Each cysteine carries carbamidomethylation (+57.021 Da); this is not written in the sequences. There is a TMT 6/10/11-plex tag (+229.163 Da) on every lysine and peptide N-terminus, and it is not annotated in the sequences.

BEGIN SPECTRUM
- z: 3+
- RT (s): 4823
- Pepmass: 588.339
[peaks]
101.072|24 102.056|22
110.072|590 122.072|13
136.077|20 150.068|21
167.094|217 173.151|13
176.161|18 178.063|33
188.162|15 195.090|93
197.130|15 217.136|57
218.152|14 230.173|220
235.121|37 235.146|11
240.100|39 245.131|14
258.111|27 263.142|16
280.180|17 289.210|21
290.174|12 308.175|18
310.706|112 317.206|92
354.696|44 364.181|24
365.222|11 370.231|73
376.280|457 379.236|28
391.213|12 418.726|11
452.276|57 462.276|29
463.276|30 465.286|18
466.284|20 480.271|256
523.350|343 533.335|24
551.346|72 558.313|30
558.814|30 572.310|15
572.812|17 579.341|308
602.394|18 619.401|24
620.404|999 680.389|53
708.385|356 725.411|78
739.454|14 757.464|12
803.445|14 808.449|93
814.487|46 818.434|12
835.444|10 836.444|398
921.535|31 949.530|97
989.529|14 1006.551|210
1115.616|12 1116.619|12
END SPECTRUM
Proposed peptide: SYVEQIGHPFK
Probability: 0.99
Modified residues: only the fixed ones; Chemical formula: C77[13C]8H129N17[15N]2O21; Theoretical neutral mass: 1761.9820 Da; Backbone bonds with an ion: 10 of 10; From protein: Transcriptional regulatory protein (Dhaf_1239, B8G181); Protein's organism: Desulfitobacterium hafniense; Measured neutral mass: 1761.995 Da; Residues the ladder does not order: none
Annotation:
y(3) 620.40
immonium H 110.07
y(1) 376.28
b(5) 836.44
b(4) 708.39
y(2) 523.35
b(3) 579.34
b(2) 480.27
intact tag 230.17
int GH-CO 167.09
b(7) 1006.55
y(3)++ 310.71
b(6) 949.53
int GH 195.09
a(5) 808.45
b(1) 317.21
a(3) 551.35
a(2) 452.28
int PF-CO 217.14
a(4) 680.39
y(5) 814.49
int EQ-H2O 240.10
int HP 235.12
a(6) 921.54
y(4)++ 379.24
int EQ 258.11
immonium Q 101.07
immonium E 102.06
a(1) 289.21
immonium Y 136.08
y(3)-H2O 602.39
int IGH 308.18
b(8)++ M+1 572.81
int YV 263.14
b(8)++ 572.31
int PF 245.13
b(7)-NH3 989.53
y(4)-H2O 739.45
b(5)-H2O 818.43
y(4) 757.46
int YV-CO 235.15

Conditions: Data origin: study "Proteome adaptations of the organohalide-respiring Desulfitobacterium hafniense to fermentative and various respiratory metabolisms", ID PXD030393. Taxon: Desulfitobacterium hafniense DCB-2. The enzyme used for digestion was trypsin. The mass spectrometer used was Orbitrap Fusion Lumos, with HCD as the fragmentation method.